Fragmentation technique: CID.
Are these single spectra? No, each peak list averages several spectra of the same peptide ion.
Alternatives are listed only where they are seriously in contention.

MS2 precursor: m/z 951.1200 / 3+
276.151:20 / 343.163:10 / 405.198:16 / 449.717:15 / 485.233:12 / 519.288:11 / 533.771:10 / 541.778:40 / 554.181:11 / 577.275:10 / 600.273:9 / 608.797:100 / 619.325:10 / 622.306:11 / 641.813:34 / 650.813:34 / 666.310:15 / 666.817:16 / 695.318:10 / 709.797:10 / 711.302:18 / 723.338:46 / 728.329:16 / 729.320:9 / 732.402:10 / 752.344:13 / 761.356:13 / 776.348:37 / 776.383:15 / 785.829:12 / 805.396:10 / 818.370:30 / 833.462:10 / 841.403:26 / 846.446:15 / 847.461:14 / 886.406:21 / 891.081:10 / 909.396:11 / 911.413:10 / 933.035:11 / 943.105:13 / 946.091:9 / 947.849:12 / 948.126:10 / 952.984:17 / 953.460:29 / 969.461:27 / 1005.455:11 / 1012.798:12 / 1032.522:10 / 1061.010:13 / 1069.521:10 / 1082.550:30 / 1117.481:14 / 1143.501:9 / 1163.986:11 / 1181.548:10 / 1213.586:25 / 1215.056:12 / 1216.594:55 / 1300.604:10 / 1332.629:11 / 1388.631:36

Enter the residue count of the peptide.
27 residues in total.

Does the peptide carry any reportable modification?
Nope.

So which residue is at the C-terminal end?
The residue is lysine (K).

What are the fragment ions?
276.151 is y2 +EK, 405.198 is y3 +E, 619.325 is y5 +TL, 732.402 is y6 +L, 846.446 is y7 +N, 1032.522 is y9 +GE, 1216.594 is y11 +PS, 608.797 is y11 2+, 666.310 is y12 2+ +D, 1388.631 is y13 +G, 776.348 is y14 2+ +Y, 600.273 is b5, 728.329 is b7 +GA, 841.403 is b8 +L, 449.717 is b9 2+ +G, 969.461 is b10 +A, 485.233 is b10 2+, 1082.550 is b11 +L, 541.778 is b11 2+, 1213.586 is b12 +M, 1300.604 is b13 +S, 650.813 is b13 2+, 818.370 is b16 2+ +YGD, 641.813 is b13-H2O 2+, 723.338 is b14-H2O 2+, 1215.056 is b24-H2O 2+, 666.817 is y12 2+ isotope, 729.320 is b7 isotope, 847.461 is y7 isotope

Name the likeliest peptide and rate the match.
HEGYLGALGALMSYGDPSGENLTLEEK
Confidence: confident

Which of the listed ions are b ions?
b5, b7, b8, b9, b10, b11, b12, b13 and b16.

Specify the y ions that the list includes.
y2, y3, y5, y6, y7, y9, y11, y12, y13 and y14.

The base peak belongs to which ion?
m/z 608.797 is labelled y11 2+, which refers to the last 11 residues (PSGENLTLEEK), charge 2+.

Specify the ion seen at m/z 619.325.
The annotation at m/z 619.325 is y5, which stands for the last 5 residues (TLEEK), charge 1+.